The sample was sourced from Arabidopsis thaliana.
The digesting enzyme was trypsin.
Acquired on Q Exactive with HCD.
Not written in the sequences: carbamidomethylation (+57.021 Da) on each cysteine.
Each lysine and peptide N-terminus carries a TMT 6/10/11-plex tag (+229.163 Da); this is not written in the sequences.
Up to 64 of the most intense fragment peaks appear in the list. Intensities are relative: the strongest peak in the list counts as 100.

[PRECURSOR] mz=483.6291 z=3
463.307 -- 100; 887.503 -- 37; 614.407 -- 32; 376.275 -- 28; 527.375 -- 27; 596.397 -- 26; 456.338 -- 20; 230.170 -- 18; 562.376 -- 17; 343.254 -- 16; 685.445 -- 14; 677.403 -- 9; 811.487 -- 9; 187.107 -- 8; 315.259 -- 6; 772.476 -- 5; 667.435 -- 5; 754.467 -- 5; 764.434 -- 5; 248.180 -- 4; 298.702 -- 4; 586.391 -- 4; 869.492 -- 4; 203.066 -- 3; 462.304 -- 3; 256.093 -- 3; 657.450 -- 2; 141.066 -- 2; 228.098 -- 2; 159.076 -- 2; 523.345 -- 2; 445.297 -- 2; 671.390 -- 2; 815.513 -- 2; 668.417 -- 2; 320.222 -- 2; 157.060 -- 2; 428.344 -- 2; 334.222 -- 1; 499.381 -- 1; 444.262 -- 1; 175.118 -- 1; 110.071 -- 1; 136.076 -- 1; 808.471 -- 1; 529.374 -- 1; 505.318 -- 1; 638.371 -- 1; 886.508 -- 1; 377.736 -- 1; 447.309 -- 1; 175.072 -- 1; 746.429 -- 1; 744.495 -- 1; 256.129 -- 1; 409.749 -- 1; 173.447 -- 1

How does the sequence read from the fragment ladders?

Precursor m/z 483.6291 at 3+ works out to 1447.865 Da neutral mass.

Stepping through the y ions from the C-terminus, beginning from water plus a proton (19.018):
y1 376.275: +357.257 = K(+229.16)
y2 463.307: +87.032 = S
y3 562.376: +99.069 = V
y4 677.403: +115.027 = D
y5 764.434: +87.031 = S
Going from the last y ion to the whole peptide (MH+): 684.44 = a stretch of undetermined residues

b ladder from the N-terminus, baseline proton = 1.007:
b1 343.254: +342.247 = L/I with the terminal +229.16
b2 456.338: +113.084 = L/I
b3 527.375: +71.037 = A
b4 614.407: +87.032 = S
b5 685.445: +71.038 = A
b6 772.476: +87.031 = S
b7 887.503: +115.027 = D
What remains between the final b ion and the whole peptide (MH+, less water)? 543.36 = a stretch of undetermined residues

IIASASDVSK matches; calculated mass 1447.865 Da. Telling L from I takes more than these masses.

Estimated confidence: 0.99
Ions assigned:
y1	376.275
y2	463.307
y3	562.376
y4	677.403
y5	764.434
b1	343.254
b2	456.338
b3	527.375
b4	614.407
b5	685.445
b6	772.476
b7	887.503
y2-H2O	445.297
y5-H2O	746.429
b4-H2O	596.397
b5-H2O	667.435
b6-H2O	754.467
b7-H2O	869.492
a1	315.259
a2	428.344
a3	499.381
a5	657.450
int AS-H2O	141.066
int AS	159.076
int SD-CO	175.072
int VS	187.107
int SD	203.066
cleaved tag	230.170